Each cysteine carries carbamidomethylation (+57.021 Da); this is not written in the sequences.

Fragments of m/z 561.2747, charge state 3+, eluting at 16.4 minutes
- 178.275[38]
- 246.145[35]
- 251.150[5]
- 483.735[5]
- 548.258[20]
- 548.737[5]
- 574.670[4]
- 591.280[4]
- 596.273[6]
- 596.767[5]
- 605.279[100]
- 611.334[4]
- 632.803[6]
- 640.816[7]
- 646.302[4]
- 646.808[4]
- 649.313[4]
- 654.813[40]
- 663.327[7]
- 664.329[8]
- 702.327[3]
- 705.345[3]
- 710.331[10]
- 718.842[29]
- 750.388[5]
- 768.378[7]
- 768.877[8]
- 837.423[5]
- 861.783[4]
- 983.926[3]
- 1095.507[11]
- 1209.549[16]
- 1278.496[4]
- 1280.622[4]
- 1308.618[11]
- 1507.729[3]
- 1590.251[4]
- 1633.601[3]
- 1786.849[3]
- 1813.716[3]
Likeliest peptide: LHERVDSEENVQVQ (99%)
PTMs: none; Precursor mass error: -2.6 ppm; Matched intensity: 73%; Bonds covered: 9 of 13; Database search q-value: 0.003; Protein's organism: Saccharomyces cerevisiae; Measured neutral mass: 1680.802 Da; Peptide ends: one end was not made by the enzyme
Fragment ions:
- b10^2, 605.279
- b11^2, 654.813
- y2, 246.145
- b12^2, 718.842
- b9^2, 548.258
- b10, 1209.549
- b11, 1308.618
- b9, 1095.507
- b12-NH3^2, 710.331
- b13^2 iso1, 768.877
- b13^2, 768.378
- b10-H2O^2, 596.273
- b8^2, 483.735
- b6, 750.388
- b10-NH3^2, 596.767
- b2, 251.150
- b7, 837.423
- b11-NH3^2 iso1, 646.808
- a11, 1280.622
- b11-NH3^2, 646.302

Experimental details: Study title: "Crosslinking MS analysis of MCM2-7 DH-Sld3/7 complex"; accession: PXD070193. Species of origin: Saccharomyces cerevisiae. Crosslinking mass spectrometry was used to check the 3D organisation of the phosphorylated MCM2-7 double hexamer bound to Sld3-Sld7, especially the flexible Sld3/7 regions, in support of cryo-EM models. A single BS3-crosslinked preparation was digested and fractionated by size exclusion chromatography, and each fraction was analysed by LC-MS/MS, with some fractions injected twice. Sample details: run type: fraction series; material: purified MCM2-7 double hexamer-Sld3/Sld7 protein complex; treatment: BS3 crosslinking; dose: 5 mM BS3; extract: tryptic peptides, size exclusion enriched crosslinked peptides; fraction: SEC fraction 8. Enzymatic digestion was performed using trypsin. Instrument | Orbitrap Fusion Lumos.